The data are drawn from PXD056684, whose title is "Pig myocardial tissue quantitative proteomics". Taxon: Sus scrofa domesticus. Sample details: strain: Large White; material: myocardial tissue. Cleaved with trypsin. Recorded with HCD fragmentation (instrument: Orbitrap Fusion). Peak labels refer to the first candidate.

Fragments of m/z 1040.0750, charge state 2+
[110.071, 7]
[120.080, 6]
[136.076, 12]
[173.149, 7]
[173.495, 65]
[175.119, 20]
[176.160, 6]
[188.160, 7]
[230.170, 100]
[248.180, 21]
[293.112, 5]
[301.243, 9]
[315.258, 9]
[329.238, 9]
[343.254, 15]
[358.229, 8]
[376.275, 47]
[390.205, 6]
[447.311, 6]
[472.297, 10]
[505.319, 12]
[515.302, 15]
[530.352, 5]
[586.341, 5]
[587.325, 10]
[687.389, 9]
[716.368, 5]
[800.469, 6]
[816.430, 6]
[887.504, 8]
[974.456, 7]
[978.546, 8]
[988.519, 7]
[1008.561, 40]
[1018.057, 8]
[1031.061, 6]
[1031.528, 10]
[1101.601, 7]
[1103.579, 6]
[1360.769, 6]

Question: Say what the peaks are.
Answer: y1+ = 376.275; y2+ = 505.319; y6+ = 978.546; b1+ = 329.238; b3+ = 515.302; b4+ = 586.341; b5+ = 687.389; b6+ = 816.430; b8+ = 988.519; b9+ = 1101.601; a1+ = 301.243; precursor-H2O++ = 1031.061; intact tag = 230.170

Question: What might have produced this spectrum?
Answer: [+229.1629]-VGEATETALTC[+57.0215]LVEK[+229.1629]
Conf.: 99%
Close rivals: none found

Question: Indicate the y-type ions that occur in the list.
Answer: y1, y2 and y6.

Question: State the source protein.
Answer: Sarcoplasmic/endoplasmic reticulum calcium ATPase 2 (ATP2A2, P11607), residues 437 to 451 (not unique: other genes encoding it, 9).

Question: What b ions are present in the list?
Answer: b1, b3, b4, b5, b6, b8 and b9.

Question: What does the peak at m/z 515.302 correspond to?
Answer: m/z 515.302, ion b3+, the first 3 residues (VGE), charge 1+.